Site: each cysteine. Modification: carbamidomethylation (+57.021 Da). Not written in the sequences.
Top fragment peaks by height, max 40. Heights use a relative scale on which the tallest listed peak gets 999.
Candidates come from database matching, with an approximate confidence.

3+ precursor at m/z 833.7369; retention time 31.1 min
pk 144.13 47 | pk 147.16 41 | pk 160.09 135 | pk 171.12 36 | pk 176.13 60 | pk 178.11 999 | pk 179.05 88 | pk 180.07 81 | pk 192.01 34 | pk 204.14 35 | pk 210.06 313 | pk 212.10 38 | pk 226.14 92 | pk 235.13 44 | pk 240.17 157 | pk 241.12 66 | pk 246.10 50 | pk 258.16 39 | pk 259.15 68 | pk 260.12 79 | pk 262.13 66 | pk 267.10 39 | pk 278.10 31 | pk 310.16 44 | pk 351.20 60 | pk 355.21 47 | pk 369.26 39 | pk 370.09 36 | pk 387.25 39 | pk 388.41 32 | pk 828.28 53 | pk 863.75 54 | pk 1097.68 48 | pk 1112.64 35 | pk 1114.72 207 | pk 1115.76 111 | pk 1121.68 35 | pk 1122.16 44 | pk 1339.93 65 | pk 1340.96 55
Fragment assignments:
1114.72: y10
240.17: b2-H2O
1115.76: y10 isotope
260.12: y2
1339.93: y12
1340.96: y12 isotope
863.75: y15^2+
1097.68: y10-NH3
147.16: y1
387.25: b3
369.26: b3-H2O
258.16: b2
1121.68: y19^2+
Assignment: EKEEEEEEKPKPGSIEENQLK
How sure: fairly confident, 90%
Modified residues: none; Calculated mass: 2498.2024 Da; Intensity explained: 27%; Backbone bonds with an ion: 7 of 20; Precursor neutral mass: 2498.189 Da

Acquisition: Proteins were cut into peptides with trypsin. These are HCD spectra. Fragment m/z values are accurate only to about 0.5.